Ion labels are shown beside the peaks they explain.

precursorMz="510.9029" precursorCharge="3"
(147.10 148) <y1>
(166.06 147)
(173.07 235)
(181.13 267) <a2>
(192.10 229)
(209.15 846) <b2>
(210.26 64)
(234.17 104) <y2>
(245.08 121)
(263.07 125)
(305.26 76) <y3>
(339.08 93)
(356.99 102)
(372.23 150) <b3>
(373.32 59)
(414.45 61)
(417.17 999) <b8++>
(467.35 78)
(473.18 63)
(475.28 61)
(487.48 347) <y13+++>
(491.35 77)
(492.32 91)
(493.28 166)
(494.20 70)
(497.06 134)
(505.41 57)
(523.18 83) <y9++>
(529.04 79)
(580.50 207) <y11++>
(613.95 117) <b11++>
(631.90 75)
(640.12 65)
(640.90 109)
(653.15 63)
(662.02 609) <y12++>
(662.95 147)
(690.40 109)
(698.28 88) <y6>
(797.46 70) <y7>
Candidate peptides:
- AHYGGFTVQNEASK, carrying a sodium ion in place of a proton (+21.982 Da) at an undetermined site | good
Observed mass: 1529.687 Da

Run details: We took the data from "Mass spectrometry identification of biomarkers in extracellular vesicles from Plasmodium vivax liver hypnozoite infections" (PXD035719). Plasma-derived extracellular vesicles from P. vivax-infected liver-chimeric FRG huHep mice were profiled by proteomics. Mice were uninfected, infected by mosquito bite or intravenous sporozoites, and some were treated with MMV048, tafenoquine or DMSO to enrich latent hypnozoites. The aim is to find parasite proteins in EVs as hypnozoite biomarkers. Recorded for this sample: material: plasma extracellular vesicles. Proteolysis was carried out with trypsin. Setup: Orbitrap Fusion Lumos, HCD. Fragment m/z values are accurate only to about 0.5.